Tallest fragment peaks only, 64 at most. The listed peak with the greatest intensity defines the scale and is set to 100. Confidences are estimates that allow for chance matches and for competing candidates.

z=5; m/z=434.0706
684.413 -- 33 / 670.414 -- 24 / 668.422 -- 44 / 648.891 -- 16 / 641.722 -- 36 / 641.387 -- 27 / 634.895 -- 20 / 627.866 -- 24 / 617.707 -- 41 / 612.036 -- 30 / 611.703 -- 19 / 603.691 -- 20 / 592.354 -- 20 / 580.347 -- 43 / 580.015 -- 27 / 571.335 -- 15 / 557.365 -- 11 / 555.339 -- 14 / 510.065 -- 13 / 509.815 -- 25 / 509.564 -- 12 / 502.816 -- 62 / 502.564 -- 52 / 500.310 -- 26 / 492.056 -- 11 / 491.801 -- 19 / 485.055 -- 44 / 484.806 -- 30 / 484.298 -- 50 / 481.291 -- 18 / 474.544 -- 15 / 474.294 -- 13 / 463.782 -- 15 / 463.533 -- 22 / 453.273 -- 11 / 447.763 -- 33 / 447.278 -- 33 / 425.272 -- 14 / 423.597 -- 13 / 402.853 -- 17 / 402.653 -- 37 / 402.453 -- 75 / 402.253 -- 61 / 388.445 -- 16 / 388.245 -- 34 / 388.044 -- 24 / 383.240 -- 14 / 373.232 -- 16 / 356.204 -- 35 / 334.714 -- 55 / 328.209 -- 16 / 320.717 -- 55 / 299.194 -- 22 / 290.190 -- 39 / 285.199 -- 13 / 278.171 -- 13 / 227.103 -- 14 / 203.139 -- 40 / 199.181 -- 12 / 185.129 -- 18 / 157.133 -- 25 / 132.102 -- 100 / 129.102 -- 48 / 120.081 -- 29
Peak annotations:
132.102 y1 +L
203.139 y2 +A
500.310 y13+++
356.204 b4
484.298 b5 +K
299.194 b6++ +L
668.422 b7 +A
334.714 b7++
383.240 b8++ +P
447.763 b9++ +E
580.015 b16+++
617.707 b17+++ +L
185.129 y2-H2O
290.190 b6-H2O++
328.209 a4
120.081 imm(F)
580.347 b16+++ isotope
Proposed peptide: GRAAKLAPEFAKRNVKLIAL, probability 99%
Elemental formula: C99H172N30O24
Precursor error: +0.2 ppm
Explained intensity: 35%
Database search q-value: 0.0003
Protein match: Peroxiredoxin-6 (PRDX6, P30041)
Residues: 52-71
Observed mass: 2165.317 Da

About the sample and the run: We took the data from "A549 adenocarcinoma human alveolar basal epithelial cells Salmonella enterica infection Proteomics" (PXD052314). The study's record names Escherichia coli and Homo sapiens. Sample details: strain: A549; material: cells. No protease was used to prepare these peptides. Peptides were fragmented with HCD and the spectra were recorded on Orbitrap Exploris 480.